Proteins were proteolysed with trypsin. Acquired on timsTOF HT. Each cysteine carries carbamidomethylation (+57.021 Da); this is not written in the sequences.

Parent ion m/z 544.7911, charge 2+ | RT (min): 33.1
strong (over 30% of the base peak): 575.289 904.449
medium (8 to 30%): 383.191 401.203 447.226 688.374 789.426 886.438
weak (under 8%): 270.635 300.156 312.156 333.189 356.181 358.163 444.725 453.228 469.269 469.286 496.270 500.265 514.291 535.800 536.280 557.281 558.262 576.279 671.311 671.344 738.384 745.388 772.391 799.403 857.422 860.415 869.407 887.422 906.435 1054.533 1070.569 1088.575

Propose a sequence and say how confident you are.
AIDTIQNTGR
Est. probability: 0.99

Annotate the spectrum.
333.189 y3
447.226 y4
575.289 y5
688.374 y6
789.426 y7
904.449 y8
300.156 b3
401.203 b4
514.291 b5
557.281 y5-H2O
558.262 y5-NH3
671.344 y6-NH3
772.391 y7-NH3
886.438 y8-H2O
887.422 y8-NH3
500.265 y9-H2O(2+)
383.191 b4-H2O
738.384 b7-H2O
536.280 parent-NH3(2+)
1088.575 parent